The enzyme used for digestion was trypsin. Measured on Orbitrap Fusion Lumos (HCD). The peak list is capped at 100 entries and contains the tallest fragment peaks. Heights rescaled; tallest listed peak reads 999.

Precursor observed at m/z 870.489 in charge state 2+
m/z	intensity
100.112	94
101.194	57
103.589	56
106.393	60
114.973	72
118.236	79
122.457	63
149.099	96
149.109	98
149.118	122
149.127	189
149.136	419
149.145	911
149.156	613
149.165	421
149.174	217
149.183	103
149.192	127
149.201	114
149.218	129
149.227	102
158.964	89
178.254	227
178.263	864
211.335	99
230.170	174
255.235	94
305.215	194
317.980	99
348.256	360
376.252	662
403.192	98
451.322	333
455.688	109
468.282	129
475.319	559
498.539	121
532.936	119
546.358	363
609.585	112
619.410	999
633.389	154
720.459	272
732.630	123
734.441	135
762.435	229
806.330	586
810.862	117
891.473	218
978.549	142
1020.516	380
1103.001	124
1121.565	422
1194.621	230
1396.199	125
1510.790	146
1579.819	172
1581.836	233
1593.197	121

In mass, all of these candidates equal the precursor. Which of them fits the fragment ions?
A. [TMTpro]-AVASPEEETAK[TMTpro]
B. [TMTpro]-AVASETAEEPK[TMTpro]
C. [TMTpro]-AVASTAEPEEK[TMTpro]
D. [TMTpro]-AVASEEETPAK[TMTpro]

D, [TMTpro]-AVASEEETPAK[TMTpro]. Looking at matched b and y ions, we get 6 for A, 8 for B, 7 for C and 13 for D.

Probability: 99%
Labelled peaks: 305.215 cleaved tag, 348.256 a1, 376.252 b1, 451.322 y1, 475.319 b2, 546.358 b3, 619.410 y3, 633.389 b4, 720.459 y4, 734.441 a5, 762.435 b5, 891.473 b6, 978.549 y6, 1020.516 b7, 1121.565 b8, 1194.621 y8